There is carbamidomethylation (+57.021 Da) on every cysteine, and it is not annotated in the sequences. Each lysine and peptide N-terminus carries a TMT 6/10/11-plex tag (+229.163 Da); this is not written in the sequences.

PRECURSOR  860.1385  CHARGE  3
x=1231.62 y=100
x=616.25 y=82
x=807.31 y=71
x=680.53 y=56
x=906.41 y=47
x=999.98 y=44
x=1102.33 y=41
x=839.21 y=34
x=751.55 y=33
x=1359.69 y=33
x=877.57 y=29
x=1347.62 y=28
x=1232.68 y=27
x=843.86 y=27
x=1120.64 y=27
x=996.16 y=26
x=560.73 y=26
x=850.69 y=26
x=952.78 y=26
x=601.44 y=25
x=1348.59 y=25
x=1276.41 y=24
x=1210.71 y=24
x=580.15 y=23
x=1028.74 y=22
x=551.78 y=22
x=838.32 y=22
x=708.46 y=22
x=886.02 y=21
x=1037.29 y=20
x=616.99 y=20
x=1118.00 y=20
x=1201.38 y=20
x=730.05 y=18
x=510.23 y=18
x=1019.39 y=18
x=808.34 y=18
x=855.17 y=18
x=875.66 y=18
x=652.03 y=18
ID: DALYDVITVGAPAAHFQGFK (confidence 0.99)
Modifications: only the fixed ones
Formula: C115[13C]8H186N26[15N]2O32
Matched intensity: 68%
Protein: Inositol polyphosphate 4-phosphatase type II (INPP4B, O15327)
Residues: 358-377
Assigned peaks:
510.23	b7^2
560.73	b8^2
580.15	y3
616.25	y9^2
652.03	y10^2
680.53	y11^2
708.46	y4
730.05	y12^2
807.31	b5
808.34	b5 M+1
838.32	y5-NH3
877.57	y15-H2O^2
906.41	b6
999.98	b17^2
1019.39	b7
1028.74	b18^2
1102.33	b19^2
1118.00	y19^2
1120.64	b8
1231.62	y9
1232.68	y9 M+1
1347.62	b11
1348.59	b11 M+1
1359.69	y11

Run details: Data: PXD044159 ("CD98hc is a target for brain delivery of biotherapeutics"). The sample under study is from Homo sapiens. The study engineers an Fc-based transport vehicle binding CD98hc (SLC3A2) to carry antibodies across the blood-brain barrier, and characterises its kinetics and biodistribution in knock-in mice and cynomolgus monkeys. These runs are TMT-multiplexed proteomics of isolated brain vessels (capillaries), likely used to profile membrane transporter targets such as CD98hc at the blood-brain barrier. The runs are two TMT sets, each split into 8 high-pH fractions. The sample was digested using trypsin. Instrument = Orbitrap Fusion; fragmentation = CID. Fragment tolerance: 0.5 m/z.